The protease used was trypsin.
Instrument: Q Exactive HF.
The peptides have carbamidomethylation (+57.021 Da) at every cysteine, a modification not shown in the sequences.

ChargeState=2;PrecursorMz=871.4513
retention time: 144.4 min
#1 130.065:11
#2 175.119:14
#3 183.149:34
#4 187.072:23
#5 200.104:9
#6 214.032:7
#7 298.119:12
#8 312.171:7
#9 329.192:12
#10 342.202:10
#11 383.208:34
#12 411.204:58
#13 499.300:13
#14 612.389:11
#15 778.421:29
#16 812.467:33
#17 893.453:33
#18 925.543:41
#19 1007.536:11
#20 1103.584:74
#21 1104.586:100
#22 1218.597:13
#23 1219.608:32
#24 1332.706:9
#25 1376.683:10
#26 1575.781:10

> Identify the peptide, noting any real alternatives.
[Gln->pyro-Glu]-QWIIDPIDGTANFLR, very strong

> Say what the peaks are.
175.119 (y1) | 298.119 (b2) | 342.202 (int. IID) | 383.208 (a3) | 411.204 (b3) | 778.421 (y7) | 893.453 (y8) | 1103.584 (y10) | 1104.586 (y10 isotope)

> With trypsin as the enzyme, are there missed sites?
No, none.

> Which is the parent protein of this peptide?
Histidinol-phosphatase (PWF71_09480, A0AAJ5SGY7, Microbacterium maritypicum), residues 86 to 100; it is shared, with other genes numbering 3.

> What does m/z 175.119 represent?
What appears at m/z 175.119 is y1, namely the last residue (R), charge 1+.